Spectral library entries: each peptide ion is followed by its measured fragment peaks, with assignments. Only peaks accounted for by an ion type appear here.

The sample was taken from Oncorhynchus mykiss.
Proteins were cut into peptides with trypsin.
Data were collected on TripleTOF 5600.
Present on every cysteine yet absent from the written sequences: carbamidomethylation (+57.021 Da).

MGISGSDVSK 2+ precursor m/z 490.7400
234.143 12 = y2; 274.156 5 = a3
302.156 9 = b3; 333.207 7 = y3
347.120 8 = SGSD internal; 592.297 43 = y6
661.312 7 = y7-H2O; 679.321 100 = y7
792.414 26 = y8; 831.408 2 = y9-H2O
849.436 75 = y9
How sure: 99%

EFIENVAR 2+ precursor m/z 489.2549
246.158 16 = y2; 249.124 14 = a2
345.220 14 = y3; 351.199 10 = y6²⁺
372.192 12 = b3-H2O; 459.260 23 = y4
570.296 12 = y5-H2O; 571.283 10 = y5-NH3
588.310 100 = y5; 701.394 77 = y6
715.335 5 = b6-NH3; 732.364 41 = b6
848.469 5 = y7
How sure: 99%

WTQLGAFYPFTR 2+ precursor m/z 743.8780
398.177 49 = b3-H2O; 416.195 19 = b3
520.289 76 = y4; 591.807 29 = y10-NH3²⁺
683.363 29 = y5; 830.432 35 = y6
901.469 30 = y7; 958.463 100 = y8
1071.553 19 = y9; 1199.608 29 = y10
How sure: 99%

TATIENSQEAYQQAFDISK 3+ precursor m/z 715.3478
234.146 41 = y2; 256.131 18 = b3-H2O
274.138 36 = b3; 369.206 28 = b4-H2O
462.250 42 = y4; 516.260 18 = b5
609.317 51 = y5; 680.360 100 = y6
699.326 22 = b7-H2O; 790.404 31 = y7-H2O
808.415 77 = y7; 919.456 72 = y8-NH3
1027.451 14 = b10-H2O; 1045.466 18 = b10
1099.538 41 = y9; 1170.583 50 = y10
1299.629 18 = y11
How sure: 99%

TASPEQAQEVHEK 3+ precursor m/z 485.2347
207.111 3 = y3²⁺; 227.100 5 = PE internal
258.145 15 = y2-H2O; 260.128 4 = b3
413.216 16 = y3; 442.191 8 = SPEQ internal
468.208 9 = b5-H2O; 495.220 7 = EVHE internal
512.280 21 = y4; 597.787 32 = y10²⁺
641.310 100 = y11²⁺; 676.818 8 = y12²⁺
769.384 20 = y6; 795.365 4 = b8-H2O
840.417 29 = y7; 968.468 19 = y8
1263.614 6 = y11-H2O
How sure: 99%

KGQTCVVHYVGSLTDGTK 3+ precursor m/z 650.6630
263.142 5 = YV internal; 305.185 30 = y3
420.214 11 = y4; 455.731 12 = b8²⁺
537.265 19 = b9²⁺; 674.320 11 = b6
721.386 9 = y7; 773.396 63 = b7
778.398 59 = y8; 814.408 8 = b15-H2O²⁺
877.462 62 = y9; 910.459 25 = b8
911.441 17 = y17²⁺; 1040.527 17 = y10
1073.501 5 = b9; 1177.599 6 = y11
1276.660 8 = y12; 1949.969 100 = parent
How sure: 99%